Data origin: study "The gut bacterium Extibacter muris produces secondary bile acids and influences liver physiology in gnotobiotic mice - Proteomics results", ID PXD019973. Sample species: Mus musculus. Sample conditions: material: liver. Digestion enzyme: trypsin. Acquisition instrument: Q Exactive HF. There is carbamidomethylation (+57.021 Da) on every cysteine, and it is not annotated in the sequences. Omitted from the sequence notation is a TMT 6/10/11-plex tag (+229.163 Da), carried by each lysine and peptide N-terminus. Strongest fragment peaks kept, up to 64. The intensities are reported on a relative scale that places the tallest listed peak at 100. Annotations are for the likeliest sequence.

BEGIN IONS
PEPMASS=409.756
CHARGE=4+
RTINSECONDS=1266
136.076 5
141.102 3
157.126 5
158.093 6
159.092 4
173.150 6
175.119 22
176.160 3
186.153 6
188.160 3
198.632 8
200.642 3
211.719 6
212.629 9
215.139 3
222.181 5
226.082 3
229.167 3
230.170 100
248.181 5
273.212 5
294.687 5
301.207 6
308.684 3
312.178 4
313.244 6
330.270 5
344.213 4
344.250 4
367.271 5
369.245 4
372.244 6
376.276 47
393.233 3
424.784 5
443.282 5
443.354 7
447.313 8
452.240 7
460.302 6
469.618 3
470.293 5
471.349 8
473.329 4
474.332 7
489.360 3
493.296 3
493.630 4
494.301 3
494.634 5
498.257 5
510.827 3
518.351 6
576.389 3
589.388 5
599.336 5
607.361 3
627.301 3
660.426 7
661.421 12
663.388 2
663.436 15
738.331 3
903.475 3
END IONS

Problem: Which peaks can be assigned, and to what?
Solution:
230.170  cleaved tag
376.276  y1
452.240  b6²⁺
460.302  y4²⁺
599.336  b3-NH3
367.271  y2²⁺
470.293  b2-NH3
424.784  y3²⁺
510.827  y5²⁺
903.475  b6
308.684  b3²⁺

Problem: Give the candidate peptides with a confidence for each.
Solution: RTETADKK [0.99]